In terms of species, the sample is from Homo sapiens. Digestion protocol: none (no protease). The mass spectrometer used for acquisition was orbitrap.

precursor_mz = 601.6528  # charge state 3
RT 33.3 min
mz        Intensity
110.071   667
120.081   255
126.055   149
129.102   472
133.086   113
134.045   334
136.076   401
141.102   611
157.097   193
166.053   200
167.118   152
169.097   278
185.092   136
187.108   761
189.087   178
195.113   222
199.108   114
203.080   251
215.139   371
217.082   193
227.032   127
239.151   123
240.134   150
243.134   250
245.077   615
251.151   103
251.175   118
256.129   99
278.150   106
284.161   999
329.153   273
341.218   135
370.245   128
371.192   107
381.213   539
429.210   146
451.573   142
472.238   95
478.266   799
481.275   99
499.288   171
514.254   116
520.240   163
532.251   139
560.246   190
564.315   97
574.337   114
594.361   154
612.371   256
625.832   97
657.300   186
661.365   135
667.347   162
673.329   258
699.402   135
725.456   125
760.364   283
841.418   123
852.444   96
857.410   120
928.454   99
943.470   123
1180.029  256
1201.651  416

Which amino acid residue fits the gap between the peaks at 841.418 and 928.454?
Spacing 87.036 -> serine (S), residue mass 87.032.

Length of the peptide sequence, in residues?
18 residues.

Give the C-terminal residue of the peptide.
A = alanine.

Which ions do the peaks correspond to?
110.071: immonium H
136.076: immonium Y
141.102: a2+
169.097: b2+
187.108: y2+
256.129: b3+
284.161: y3+
381.213: y4+
478.266: y5+
520.240: b5+
657.300: internal PSTYAH
841.418: b8+
928.454: b9+

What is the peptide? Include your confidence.
APSTYAHLSPAKTPPPPA
Estimated probability: 0.98

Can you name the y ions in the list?
y2, y3, y4 and y5.